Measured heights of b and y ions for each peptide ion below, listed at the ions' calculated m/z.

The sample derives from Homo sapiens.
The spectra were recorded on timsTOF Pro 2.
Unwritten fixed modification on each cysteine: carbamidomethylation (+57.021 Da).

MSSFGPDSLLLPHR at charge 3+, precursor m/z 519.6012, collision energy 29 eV
312.1779 (18.6) y2
409.2306 (100.0) y3
635.3987 (71.2) y5
748.4828 (63.6) y6
835.5148 (57.6) y7
1047.5946 (30.5) y9

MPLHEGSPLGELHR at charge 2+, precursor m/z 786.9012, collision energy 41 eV
479.2435 (80.7) b4
611.3260 (31.4) y5
665.3076 (100.0) b6
724.4100 (50.7) y6
821.4628 (83.6) y7
962.4764 (69.3) b9
965.5163 (46.4) y9

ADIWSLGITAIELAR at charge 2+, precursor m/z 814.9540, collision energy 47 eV
359.2401 (22.3) y3
486.2347 (11.8) b4
488.2827 (18.5) y4
573.2667 (24.9) b5
601.3668 (18.3) y5
672.4039 (33.2) y6
686.3508 (8.0) b6
743.3723 (16.4) b7
773.4516 (52.2) y7
856.4564 (13.8) b8
886.5356 (27.3) y8
943.5571 (100.0) y9
957.5040 (22.7) b9
1056.6411 (10.6) y10
1143.6732 (22.7) y11
1442.8365 (4.0) y13

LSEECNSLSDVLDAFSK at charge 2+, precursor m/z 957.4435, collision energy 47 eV
330.1660 (57.6) b3
381.2133 (36.4) y3
452.2504 (62.2) y4
459.2086 (47.0) b4
567.2773 (94.9) y5
619.2392 (52.1) b5
680.3614 (44.2) y6
733.2821 (36.9) b6
779.4298 (49.3) y7
820.3141 (41.5) b7
894.4567 (39.2) y8
933.3982 (41.0) b8
981.4888 (100.0) y9
1020.4302 (30.4) b9
1094.5729 (28.6) y10
1135.4572 (15.7) b10
1181.6049 (39.2) y11
1234.5256 (24.4) b11
1295.6478 (30.4) y12
1347.6096 (22.1) b12
1455.6785 (50.7) y13

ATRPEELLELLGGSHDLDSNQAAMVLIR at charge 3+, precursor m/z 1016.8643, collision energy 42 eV
399.2112 (94.1) b7++
401.2871 (45.4) y3
500.3555 (94.1) y4
576.8166 (52.6) b10++
631.3960 (57.2) y5
633.3586 (58.5) b11++
684.3311 (51.3) b6
702.4331 (59.9) y6
773.4702 (54.0) y7
791.9039 (54.6) y14++
859.9390 (77.6) b16++
892.4414 (54.6) y17++
901.5288 (65.1) y8
916.4811 (45.4) b17++
973.9945 (67.8) b18++
1005.5255 (42.8) y19++
1017.5106 (100.0) b19++
1074.5320 (84.9) b20++
1102.6038 (51.3) y10
1152.6259 (43.4) b10
1174.0798 (54.6) b22++
1265.7100 (11.8) b11

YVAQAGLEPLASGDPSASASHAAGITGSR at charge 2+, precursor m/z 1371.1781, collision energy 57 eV
533.2719 (57.5) b5
590.2933 (26.2) b6
661.3628 (97.5) y7
703.3774 (56.2) b7
832.4199 (100.0) b8
869.4588 (11.2) y9
1372.6743 (40.0) b14